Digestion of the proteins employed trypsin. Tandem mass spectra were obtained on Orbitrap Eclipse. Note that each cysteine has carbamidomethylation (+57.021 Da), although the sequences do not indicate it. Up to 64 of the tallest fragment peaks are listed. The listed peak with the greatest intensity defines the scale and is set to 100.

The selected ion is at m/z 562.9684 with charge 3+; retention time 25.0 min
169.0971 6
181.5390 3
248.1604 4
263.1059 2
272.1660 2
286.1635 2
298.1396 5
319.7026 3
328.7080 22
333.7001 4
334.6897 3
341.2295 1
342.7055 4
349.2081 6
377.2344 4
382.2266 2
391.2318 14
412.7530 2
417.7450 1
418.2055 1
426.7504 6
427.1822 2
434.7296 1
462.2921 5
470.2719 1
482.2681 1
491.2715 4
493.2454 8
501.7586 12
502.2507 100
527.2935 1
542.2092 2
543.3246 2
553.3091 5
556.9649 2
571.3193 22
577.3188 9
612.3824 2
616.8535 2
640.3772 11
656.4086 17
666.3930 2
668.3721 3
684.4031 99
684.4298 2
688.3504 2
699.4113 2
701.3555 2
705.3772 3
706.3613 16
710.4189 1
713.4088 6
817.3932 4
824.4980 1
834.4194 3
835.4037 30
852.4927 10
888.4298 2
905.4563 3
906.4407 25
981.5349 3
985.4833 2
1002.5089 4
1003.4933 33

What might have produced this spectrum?
ALRETLPAEQ[Deamidated]DLTTK (confidence 99%)

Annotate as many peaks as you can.
248.16 is y2, 349.21 is y3, 462.29 is y4, 577.32 is y5, 706.36 is y6, 835.40 is y7, 418.21 is y7++, 906.44 is y8, 1003.49 is y9, 502.25 is y9++, 341.23 is b3, 470.27 is b4, 571.32 is b5, 286.16 is b5++, 684.40 is b6, 342.71 is b6++, 391.23 is b7++, 852.49 is b8, 426.75 is b8++, 981.53 is b9, 491.27 is b9++, 688.35 is y6-H2O, 817.39 is y7-H2O, 888.43 is y8-H2O, 985.48 is y9-H2O, 493.25 is y9-H2O++, 553.31 is b5-H2O, 666.39 is b6-H2O, 333.70 is b6-H2O++, 382.23 is b7-H2O++, 417.75 is b8-H2O++, 482.27 is b9-H2O++, 543.32 is a5, 656.41 is a6, 824.50 is a8, 556.96 is p-H2O+++, 169.10 is internal PA, 298.14 is internal PAE, 427.18 is internal PAEQ[Deamidated], 542.21 is internal PAEQ[Deamidated]D